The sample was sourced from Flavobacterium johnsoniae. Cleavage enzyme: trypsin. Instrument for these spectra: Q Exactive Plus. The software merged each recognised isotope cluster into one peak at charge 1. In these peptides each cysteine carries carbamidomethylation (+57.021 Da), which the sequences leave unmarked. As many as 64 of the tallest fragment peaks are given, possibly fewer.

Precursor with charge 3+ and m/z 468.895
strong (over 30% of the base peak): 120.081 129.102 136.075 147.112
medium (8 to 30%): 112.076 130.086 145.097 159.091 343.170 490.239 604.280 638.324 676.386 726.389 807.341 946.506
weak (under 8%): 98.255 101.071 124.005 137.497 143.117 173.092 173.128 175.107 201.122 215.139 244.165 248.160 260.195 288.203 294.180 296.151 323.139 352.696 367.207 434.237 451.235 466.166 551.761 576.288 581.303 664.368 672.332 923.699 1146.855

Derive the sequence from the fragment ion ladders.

Precursor m/z 468.895, charge 3+, neutral mass 1403.663 Da.

y series (read from the C-terminus; start 19.018, water plus a proton):
y1 147.112: +128.094 = K
y2 248.160: +101.048 = T
y3 434.237: +186.077 = W
y4 581.303: +147.066 = F
y5 638.324: +57.021 = G
Subtract the last y ion from the whole peptide (MH+): 766.35 = a stretch that the mass alone does not identify

Take a proton (1.007) as the start and read the b series from the N-terminus:
b ion 343.170: +342.163 = a gap that may be R + W (this step gives no order)
b ion 490.239: +147.069 = F
b ion 604.280: +114.041 = N

Between the cleavages of b 604.280 and y 638.324, by the precursor mass: 163.07 = Y

Together the steps give [342.163]FNYGFWTK, with each open stretch written as its mass.

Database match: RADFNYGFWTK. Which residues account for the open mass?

The gap of 342.163 is RAD, calculated 342.165.
Its calculated mass is 1403.662 Da, and the precursor gives 1403.663.

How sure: 99%
Assignments: y1 (147.112), y2 (248.160), y3 (434.237), y4 (581.303), y5 (638.324), b3 (343.170), b4 (490.239), b5 (604.280), y1-H2O (129.102), y1-NH3 (130.086), b7-NH3 (807.341), a5 (576.288), imm(F) (120.081), imm(Y) (136.075), imm(W) (159.091)